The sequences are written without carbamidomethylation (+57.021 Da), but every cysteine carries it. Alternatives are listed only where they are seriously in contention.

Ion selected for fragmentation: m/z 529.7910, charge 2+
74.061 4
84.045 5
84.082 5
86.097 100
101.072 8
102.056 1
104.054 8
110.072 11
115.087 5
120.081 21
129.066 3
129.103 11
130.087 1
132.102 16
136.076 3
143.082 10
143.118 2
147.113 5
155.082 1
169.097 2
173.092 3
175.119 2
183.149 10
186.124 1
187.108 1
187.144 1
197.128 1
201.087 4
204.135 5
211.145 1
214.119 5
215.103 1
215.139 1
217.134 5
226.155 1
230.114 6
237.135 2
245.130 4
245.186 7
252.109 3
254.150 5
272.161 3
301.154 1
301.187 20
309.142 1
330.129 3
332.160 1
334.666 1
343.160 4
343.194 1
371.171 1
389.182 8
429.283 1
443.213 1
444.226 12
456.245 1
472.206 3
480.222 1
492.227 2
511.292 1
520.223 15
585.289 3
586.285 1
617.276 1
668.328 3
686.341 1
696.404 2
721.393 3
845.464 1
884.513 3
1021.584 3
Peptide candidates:
1. AAAEELTQLI 99%
Modified residues: none | Elemental formula: C46H79N11O17 | Monoisotopic mass: 1057.5655 Da | Precursor error: +1.8 ppm | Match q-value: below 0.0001 | Neutral mass: 1057.567 Da | Order not fixed by the main ion series: none
Annotation: 86.097: imm L/I | 132.102: y1 | 143.082: b2 | 101.072: imm Q | 245.186: y2 | 230.114: TQ internal | 115.087: a2 | 214.119: b3 | 84.045: imm E-H2O | 201.087: AE internal | 343.160: b4 | 74.061: imm T | 472.206: b5 | 330.129: AEE internal | 668.328: b7-H2O | 173.092: AE-CO internal | 585.289: b6 | 186.124: a3 | 187.144: LT-CO internal | 197.128: LT-H2O internal | 845.464: y7 | 215.139: LT internal | 443.213: AEEL internal | 102.056: imm E | 686.341: b7

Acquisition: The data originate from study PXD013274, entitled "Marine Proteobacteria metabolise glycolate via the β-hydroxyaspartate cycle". Biological source: Paracoccus denitrificans PD1222. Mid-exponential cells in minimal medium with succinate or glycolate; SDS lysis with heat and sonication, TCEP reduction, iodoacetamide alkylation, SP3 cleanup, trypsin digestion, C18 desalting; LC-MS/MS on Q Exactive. Sample conditions: strain: PD1222; material: cells; time: mid-exponential phase; extract: SDS lysate, tryptic peptides (SP3). Protein cleavage by trypsin. MS used: Q Exactive.